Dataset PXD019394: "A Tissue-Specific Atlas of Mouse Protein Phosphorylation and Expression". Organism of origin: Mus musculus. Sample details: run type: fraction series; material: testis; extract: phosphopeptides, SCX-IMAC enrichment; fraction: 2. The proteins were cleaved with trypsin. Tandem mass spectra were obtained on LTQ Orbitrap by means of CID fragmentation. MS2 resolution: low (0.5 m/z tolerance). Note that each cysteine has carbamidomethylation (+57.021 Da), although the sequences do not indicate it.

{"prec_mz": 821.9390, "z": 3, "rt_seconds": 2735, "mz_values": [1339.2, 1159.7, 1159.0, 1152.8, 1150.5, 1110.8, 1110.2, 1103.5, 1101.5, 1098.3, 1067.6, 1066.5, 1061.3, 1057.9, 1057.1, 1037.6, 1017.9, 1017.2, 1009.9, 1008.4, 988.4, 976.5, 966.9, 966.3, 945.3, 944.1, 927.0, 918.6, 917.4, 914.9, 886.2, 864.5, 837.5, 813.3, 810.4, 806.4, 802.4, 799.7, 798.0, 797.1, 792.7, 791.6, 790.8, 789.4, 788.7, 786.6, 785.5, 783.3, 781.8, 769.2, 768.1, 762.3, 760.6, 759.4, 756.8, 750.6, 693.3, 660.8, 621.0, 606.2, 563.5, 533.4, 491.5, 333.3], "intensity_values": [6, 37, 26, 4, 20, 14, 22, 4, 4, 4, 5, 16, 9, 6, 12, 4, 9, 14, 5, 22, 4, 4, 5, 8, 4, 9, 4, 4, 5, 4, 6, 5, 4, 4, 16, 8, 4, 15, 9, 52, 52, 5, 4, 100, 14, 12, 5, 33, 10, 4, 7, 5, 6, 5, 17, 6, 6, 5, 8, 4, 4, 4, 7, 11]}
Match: HVDS(+79.97)S(+79.97)EESLDS(+79.97)DDDCSLWK (outside chance); HVDSS(+79.97)EES(+79.97)LDS(+79.97)DDDCSLWK (outside chance); HVDS(+79.97)SEES(+79.97)LDS(+79.97)DDDCSLWK (outside chance); HVDS(+79.97)S(+79.97)EES(+79.97)LDSDDDCSLWK (outside chance)
Explained peaks, taking the likeliest candidate:
  333.3 y2
  533.4 y4
  660.8 y10^2
  693.3 y5
  789.4 precursor-98^3
  797.1 b6-18
  798.0 b6-18 M+1
  837.5 b14-98^2
  886.2 b14^2
  917.4 b15-98^2
  944.1 b7
  945.3 b7 M+1
  966.3 b15^2
  1009.9 b16^2
  1017.2 b17-98^2
  1057.1 y16^2
  1066.5 b17^2
  1110.2 b18-98^2
  1150.5 b18-18^2
  1159.7 b18^2